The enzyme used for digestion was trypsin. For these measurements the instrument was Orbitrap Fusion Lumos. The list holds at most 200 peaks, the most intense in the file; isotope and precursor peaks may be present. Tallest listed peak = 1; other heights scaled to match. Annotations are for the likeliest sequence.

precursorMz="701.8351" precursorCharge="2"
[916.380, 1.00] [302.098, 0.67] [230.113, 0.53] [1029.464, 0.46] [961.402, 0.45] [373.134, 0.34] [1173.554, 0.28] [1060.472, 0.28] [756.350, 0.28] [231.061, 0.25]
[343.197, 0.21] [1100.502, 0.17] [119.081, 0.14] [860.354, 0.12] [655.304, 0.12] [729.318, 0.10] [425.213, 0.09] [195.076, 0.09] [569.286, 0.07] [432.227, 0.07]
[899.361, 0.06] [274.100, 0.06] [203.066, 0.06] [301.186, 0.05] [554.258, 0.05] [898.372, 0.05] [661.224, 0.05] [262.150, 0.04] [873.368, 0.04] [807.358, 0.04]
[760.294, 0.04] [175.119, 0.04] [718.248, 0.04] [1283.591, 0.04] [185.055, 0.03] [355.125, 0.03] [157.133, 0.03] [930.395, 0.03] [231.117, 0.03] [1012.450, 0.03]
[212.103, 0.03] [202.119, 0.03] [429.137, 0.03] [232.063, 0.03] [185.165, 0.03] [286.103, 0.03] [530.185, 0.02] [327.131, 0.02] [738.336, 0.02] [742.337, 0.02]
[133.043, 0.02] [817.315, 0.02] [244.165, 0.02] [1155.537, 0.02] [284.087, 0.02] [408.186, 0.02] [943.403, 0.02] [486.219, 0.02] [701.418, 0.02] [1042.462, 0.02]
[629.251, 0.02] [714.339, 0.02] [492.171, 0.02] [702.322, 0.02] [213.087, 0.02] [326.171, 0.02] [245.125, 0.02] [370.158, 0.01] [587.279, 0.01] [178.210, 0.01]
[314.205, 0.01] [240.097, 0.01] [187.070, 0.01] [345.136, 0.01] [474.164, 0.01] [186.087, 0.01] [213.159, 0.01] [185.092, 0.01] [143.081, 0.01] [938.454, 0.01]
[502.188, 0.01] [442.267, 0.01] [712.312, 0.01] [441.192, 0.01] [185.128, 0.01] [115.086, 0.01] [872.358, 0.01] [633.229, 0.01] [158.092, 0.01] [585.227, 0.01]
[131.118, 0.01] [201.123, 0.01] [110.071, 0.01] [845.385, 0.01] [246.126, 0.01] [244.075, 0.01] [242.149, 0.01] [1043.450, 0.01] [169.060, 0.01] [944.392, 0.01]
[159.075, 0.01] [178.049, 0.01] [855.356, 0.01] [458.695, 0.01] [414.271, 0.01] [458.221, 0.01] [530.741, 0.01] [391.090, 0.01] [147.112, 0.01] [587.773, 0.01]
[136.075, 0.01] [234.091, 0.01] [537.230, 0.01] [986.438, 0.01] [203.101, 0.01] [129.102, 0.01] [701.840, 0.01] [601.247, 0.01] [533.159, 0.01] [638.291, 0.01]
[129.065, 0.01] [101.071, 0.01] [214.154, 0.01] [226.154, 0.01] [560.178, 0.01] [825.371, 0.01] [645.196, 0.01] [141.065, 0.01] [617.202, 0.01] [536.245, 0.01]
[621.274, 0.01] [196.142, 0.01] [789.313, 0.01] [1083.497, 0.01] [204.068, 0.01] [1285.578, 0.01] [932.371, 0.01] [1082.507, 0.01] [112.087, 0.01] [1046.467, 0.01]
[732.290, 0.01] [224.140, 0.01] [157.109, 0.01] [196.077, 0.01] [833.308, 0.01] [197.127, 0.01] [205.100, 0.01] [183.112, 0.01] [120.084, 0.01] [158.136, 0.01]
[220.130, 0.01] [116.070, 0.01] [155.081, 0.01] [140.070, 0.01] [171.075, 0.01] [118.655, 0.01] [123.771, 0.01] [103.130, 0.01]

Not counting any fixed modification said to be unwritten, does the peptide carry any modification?
Yes, this peptide carries carbamidomethylation on C7.

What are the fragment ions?
y1 +K (147.112); y2 +P (244.165); y3 +G (301.186); y4 +M (432.227); y5 +H (569.286); y6 +C[Carbamidomethyl] (729.318); y7 +M (860.354); y8 +T (961.402); y9 +V (1060.472); y9++ (530.741); y10 +L (1173.554); y10++ (587.279); b2 +TQ (230.113); b3 +L (343.197); b4 +V (442.267); y1-H2O (129.102); y2-H2O (226.154); y9-H2O (1042.462); y9-NH3 (1043.450); y10-H2O (1155.537); b2-H2O (212.103); b2-NH3 (213.087); b3-NH3 (326.171); a2 (202.119); a4 (414.271); int LVT (314.205); int MC[Carbamidomethyl]H (429.137); int TMC[Carbamidomethyl]H (530.185); int MC[Carbamidomethyl]HM (560.178); immonium Q (101.071); immonium H (110.071); immonium C(cam) (133.043); b2 isotope (231.117)

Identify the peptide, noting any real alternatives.
TQLVTMC[Carbamidomethyl]HMGPK (prob. 99%)

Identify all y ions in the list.
y1, y2, y3, y4, y5, y6, y7, y8, y9 and y10.

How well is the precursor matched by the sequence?
Theoretical m/z = 701.8356, thus error = -0.7 ppm.